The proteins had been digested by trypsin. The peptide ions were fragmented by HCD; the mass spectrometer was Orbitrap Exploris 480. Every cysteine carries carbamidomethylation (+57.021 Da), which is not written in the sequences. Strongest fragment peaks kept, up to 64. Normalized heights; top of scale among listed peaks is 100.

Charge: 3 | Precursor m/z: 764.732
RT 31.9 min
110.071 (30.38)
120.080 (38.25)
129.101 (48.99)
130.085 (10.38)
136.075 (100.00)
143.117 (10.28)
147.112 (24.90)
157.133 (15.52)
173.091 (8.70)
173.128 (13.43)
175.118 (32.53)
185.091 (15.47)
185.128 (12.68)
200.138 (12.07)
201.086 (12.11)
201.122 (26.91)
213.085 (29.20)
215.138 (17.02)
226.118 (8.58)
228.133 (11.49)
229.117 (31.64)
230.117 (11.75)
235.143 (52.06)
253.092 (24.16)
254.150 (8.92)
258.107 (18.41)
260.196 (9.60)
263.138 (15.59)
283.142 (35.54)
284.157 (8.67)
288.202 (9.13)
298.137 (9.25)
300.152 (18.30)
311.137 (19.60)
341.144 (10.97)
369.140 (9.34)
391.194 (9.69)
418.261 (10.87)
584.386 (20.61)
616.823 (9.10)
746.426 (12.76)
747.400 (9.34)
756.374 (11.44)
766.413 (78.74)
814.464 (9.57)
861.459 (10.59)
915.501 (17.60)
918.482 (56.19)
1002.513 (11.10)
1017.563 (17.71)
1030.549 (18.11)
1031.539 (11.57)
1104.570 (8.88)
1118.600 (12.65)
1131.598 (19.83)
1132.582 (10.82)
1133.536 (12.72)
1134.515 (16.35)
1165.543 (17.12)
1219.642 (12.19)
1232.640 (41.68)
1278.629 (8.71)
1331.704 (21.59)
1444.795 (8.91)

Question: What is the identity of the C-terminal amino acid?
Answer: Arginine [R].

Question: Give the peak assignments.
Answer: 175.118 [y1+ +R]; 584.386 [y5+]; 814.464 [y7+ +TE]; 1030.549 [y9+ +DT]; 1131.598 [y10+ +T]; 1232.640 [y11+ +T]; 616.823 [y11++]; 1331.704 [y12+ +V]; 1444.795 [y13+ +L]; 263.138 [b2+ +YV]; 391.194 [b3+ +Q]; 235.143 [a2+]; 258.107 [int(EGA)]; 136.075 [imm Y]

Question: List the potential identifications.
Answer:
- YVQEGAEALVTTDTTEPLKAR 99%

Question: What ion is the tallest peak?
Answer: m/z 136.075, ion imm Y, the immonium ion of tyrosine.

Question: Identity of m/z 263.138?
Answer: m/z 263.138 is labelled b2+, which refers to the first 2 residues (YV), charge 1+.